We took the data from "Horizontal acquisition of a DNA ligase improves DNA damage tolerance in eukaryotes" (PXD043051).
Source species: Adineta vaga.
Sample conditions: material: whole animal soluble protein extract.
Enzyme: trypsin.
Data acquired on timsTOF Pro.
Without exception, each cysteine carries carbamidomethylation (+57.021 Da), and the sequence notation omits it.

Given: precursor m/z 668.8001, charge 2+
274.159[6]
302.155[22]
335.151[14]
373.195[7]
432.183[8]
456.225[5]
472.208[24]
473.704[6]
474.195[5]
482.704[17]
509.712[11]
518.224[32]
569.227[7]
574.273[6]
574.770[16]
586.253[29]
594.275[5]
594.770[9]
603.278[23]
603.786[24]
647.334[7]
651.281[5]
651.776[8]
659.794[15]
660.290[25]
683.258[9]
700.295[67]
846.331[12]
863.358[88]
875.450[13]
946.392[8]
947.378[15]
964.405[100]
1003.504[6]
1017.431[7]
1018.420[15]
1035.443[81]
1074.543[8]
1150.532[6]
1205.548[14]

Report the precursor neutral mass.
By the relation M = (m/z − 1.00728) × 2, M is 1335.586 Da.

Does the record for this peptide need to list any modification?
No, none to report.

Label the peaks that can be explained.
m/z 335.151: y(2)
m/z 472.208: y(3)
m/z 586.253: y(4)
m/z 700.295: y(5)
m/z 863.358: y(6)
m/z 432.183: y(6)^2
m/z 964.405: y(7)
m/z 482.704: y(7)^2
m/z 1035.443: y(8)
m/z 518.224: y(8)^2
m/z 574.770: y(9)^2
m/z 1205.548: y(10)
m/z 603.278: y(10)^2
m/z 302.155: b(3)
m/z 373.195: b(4)
m/z 569.227: y(4)-17
m/z 846.331: y(6)-17
m/z 946.392: y(7)-18
m/z 947.378: y(7)-17
m/z 473.704: y(7)-18^2
m/z 474.195: y(7)-17^2
m/z 1017.431: y(8)-18
m/z 1018.420: y(8)-17
m/z 509.712: y(8)-17^2
m/z 594.275: y(10)-18^2
m/z 594.770: y(10)-17^2
m/z 456.225: b(5)-18
m/z 274.159: a(3)
m/z 659.794: prec-18^2
m/z 660.290: prec-17^2

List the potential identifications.
* MGIATYNNHCR (firm)

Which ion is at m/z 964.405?
Ion y(7) is the peak at m/z 964.405: the last 7 residues (TYNNHCR), charge 1+.

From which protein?
Isoleucine--tRNA ligase, cytoplasmic (EDS130_LOCUS36603, A0A815LMD6, Adineta ricciae), residues 118 to 128 (other genes whose proteins hold it: 2).